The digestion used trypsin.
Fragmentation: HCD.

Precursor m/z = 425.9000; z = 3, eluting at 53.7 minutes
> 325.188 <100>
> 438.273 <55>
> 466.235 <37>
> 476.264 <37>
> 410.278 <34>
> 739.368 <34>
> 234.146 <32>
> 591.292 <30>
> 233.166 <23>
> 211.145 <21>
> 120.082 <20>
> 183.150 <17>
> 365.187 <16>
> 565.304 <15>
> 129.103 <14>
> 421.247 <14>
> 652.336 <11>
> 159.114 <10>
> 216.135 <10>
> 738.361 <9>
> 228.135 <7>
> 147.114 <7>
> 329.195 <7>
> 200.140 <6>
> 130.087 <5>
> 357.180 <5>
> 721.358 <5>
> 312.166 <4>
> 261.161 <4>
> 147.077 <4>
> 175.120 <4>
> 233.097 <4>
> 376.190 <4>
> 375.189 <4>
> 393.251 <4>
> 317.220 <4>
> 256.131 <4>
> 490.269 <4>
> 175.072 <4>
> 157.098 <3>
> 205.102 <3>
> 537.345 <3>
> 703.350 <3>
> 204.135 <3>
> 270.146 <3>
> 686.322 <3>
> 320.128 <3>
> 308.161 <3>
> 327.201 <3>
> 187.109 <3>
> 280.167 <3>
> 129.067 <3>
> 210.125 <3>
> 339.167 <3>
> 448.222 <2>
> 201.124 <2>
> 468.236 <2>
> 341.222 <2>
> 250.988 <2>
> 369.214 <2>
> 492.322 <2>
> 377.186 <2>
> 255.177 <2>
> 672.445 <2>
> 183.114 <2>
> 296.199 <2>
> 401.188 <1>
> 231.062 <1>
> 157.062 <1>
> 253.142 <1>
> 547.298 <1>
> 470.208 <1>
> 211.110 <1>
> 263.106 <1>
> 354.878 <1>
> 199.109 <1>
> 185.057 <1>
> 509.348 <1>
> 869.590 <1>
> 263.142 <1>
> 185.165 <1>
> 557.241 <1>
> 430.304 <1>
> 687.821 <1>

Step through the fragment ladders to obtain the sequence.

The precursor at m/z 425.9000 with charge 3+ has a neutral mass of 1274.678 Da.

y series (read from the C-terminus; start 19.018, water plus a proton):
y1 147.114: +128.096 = K
y2 234.146: +87.032 = S
y3 365.187: +131.041 = M
y4 466.235: +101.048 = T
y5 565.304: +99.069 = V
y6 652.336: +87.032 = S
y7 739.368: +87.032 = S
Final y -> MH+: 536.32 = an unresolved gap

b series, read from the N-terminus, starting from a proton (1.007):
b2 211.145: +210.138 = possibly L/I + P (order not shown)
b3 325.188: +114.043 = N
b4 438.273: +113.085 = L/I
b5 537.345: +99.072 = V

These steps get as far as (210.138 Da)NLVSSVTMSK, leaving the gaps open. Any L could be I.

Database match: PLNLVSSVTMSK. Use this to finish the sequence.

210.138: PL, 210.137 by calculation
Total: 1274.690 Da calculated, 1274.678 Da from the precursor.

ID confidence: probable
Peak annotations: 147.11 (y1), 234.15 (y2), 365.19 (y3), 466.24 (y4), 565.30 (y5), 652.34 (y6), 739.37 (y7), 476.26 (y9^2+), 211.15 (b2), 325.19 (b3), 438.27 (b4), 537.35 (b5), 129.10 (y1-18), 130.09 (y1-17), 216.14 (y2-18), 448.22 (y4-18), 547.30 (y5-18), 721.36 (y7-18), 308.16 (b3-17), 421.25 (b4-17), 183.15 (a2), 410.28 (a4), 509.35 (a5), 147.08 (SS-28 internal), 157.06 (SS-18 internal), 159.11 (VS-28 internal), 175.07 (SS internal), 183.11 (VT-18 internal), 187.11 (VS internal), 200.14 (LN-28 internal), 201.12 (VT internal), 205.10 (TM-28 internal), 228.14 (LN internal), 233.10 (TM internal), 320.13 (TMS internal), 327.20 (NLV internal), 341.22 (LNL internal), 375.19 (SSVT internal)